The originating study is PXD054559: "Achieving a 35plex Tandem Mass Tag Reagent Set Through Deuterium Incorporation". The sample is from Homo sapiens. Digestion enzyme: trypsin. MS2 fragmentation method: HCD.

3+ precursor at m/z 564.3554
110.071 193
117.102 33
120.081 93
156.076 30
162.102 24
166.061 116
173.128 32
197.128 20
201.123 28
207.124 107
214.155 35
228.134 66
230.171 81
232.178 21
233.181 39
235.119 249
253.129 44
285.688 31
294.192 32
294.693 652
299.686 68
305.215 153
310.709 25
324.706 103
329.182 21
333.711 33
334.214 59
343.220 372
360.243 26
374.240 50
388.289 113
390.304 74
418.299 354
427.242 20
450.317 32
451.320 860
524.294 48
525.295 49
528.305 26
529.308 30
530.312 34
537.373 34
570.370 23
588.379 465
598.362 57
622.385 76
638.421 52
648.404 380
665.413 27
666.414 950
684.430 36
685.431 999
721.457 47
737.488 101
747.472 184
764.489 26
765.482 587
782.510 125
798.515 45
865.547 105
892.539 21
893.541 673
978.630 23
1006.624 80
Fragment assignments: 451.32 [y1 +K(+304.21)], 588.38 [y2 +H], 294.69 [y2^2], 685.43 [y3 +P], 343.22 [y3^2], 798.52 [y4 +I], 418.30 [b1 +(+304.21)-L], 666.41 [b3 +FT], 765.48 [b4 +V], 893.54 [b5 +Q], 1006.62 [b6 +I], 570.37 [y2-H2O], 648.40 [b3-H2O], 747.47 [b4-H2O], 390.30 [a1], 537.37 [a2], 638.42 [a3], 737.49 [a4], 865.55 [a5], 978.63 [a6], 173.13 [int(TV-CO)], 201.12 [int(TV)], 207.12 [int(PH-CO)], 228.13 [int(VQ)], 235.12 [int(PH)], 329.18 [int(TVQ)], 110.07 [imm(H)], 120.08 [imm(F)], 305.22 [whole tag]
Leading candidate: (+304.21)-LFTVQIPHK(+304.21) [almost certain]
Error: +1.0 ppm | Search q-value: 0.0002 | Protein match: Guanine nucleotide-exchange factor SEC12 (PREB, Q9HCU5) | Residues: 264-272 | Measured neutral mass: 1690.044 Da | Residues the ladder does not order: F2-T3